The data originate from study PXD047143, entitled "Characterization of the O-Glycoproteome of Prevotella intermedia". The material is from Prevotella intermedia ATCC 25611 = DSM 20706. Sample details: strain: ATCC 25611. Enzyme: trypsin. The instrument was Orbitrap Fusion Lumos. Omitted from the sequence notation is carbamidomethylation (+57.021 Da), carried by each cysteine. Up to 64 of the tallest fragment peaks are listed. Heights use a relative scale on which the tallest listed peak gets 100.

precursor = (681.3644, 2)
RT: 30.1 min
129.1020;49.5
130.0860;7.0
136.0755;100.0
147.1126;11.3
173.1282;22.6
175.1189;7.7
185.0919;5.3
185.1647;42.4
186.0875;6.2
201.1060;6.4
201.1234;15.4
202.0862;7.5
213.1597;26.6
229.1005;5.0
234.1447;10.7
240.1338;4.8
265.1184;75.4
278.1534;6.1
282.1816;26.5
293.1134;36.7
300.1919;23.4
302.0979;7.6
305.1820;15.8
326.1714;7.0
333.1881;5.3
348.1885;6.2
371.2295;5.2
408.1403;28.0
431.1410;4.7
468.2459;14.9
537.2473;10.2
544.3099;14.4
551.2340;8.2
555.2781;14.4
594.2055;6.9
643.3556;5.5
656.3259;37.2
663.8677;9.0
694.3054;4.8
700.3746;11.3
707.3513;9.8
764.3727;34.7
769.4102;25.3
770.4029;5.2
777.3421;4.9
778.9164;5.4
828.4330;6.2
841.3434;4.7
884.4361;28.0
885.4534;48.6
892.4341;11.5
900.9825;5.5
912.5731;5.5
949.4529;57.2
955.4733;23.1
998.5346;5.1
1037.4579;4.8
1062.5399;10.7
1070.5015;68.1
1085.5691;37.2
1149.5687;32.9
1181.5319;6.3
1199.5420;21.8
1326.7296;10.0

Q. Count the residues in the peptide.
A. Number of residues: 14.

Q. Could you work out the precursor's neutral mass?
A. 1360.714 Da, which is the difference m/z − 1.00728 multiplied by 2.

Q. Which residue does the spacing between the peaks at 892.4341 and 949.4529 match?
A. A difference of 57.0188 is observed; it matches glycine (G), residue mass 57.0215.

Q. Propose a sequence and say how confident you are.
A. IVSIGQGGLGM(ox)GTR
How sure: secure, 99%
Lower-ranked matches: none

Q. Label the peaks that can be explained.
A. y1 at 175.12, a2 at 185.16, b2 at 213.16, b3-H2O at 282.18, b3 at 300.19, y3 at 333.19, y5 at 537.25, y7-CH4SO at 643.36, y8-CH4SO at 700.37, y7 at 707.35, y8 at 764.37, y9-CH4SO at 828.43, y10-CH4SO at 885.45, y9 at 892.43, y10 at 949.45, y11-CH4SO at 998.53, y11 at 1062.54, y12-CH4SO at 1085.57, y12 at 1149.57

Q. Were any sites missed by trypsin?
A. No.

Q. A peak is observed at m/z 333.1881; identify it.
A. That peak, m/z 333.1881, is y3: the last 3 residues (GTR), charge 1+.